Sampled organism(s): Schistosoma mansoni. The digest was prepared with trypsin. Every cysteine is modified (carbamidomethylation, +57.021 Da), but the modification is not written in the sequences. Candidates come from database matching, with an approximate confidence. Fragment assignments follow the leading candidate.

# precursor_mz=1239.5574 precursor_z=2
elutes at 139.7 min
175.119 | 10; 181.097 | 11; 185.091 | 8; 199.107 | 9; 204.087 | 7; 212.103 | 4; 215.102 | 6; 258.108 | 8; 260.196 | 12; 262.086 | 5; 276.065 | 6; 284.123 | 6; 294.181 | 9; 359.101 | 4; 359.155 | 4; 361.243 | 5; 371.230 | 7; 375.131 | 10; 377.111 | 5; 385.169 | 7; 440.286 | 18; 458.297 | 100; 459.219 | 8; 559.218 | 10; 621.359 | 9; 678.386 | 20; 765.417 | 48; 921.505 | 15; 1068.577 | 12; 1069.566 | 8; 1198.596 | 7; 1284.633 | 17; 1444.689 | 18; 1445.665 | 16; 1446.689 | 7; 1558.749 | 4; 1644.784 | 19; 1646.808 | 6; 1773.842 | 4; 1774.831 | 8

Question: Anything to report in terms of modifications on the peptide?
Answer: No, none to report.

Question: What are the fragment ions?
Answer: y4 (458.297), y7 (765.417), y6 (678.386), y15 (1644.784), y13 (1444.689), y4-H2O (440.286), y12 (1284.633), y9 (921.505), y10 (1068.577), y2 (260.196), PT-H2O internal (181.097), b5-H2O (559.218), b3 (375.131), PT internal (199.107), y5 (621.359), y16 13C (1774.831), QE internal (258.108), DC internal (276.065), b2 (215.102), y3 (361.243), DCT internal (377.111), CT internal (262.086), y16 (1773.842), DCT-H2O internal (359.101), TQE internal (359.155)

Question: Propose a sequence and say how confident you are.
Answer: VDCTTQESICSEFGVSGYPTLK 0.99

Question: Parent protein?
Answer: Probable protein disulfide-isomerase ER-60 (P38658), residues 75 to 96; number of other genes with the same peptide: 1.

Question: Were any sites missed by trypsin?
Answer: No, none.

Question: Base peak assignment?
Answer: At m/z 458.297 the ion is y4, which denotes the last 4 residues (PTLK), charge 1+.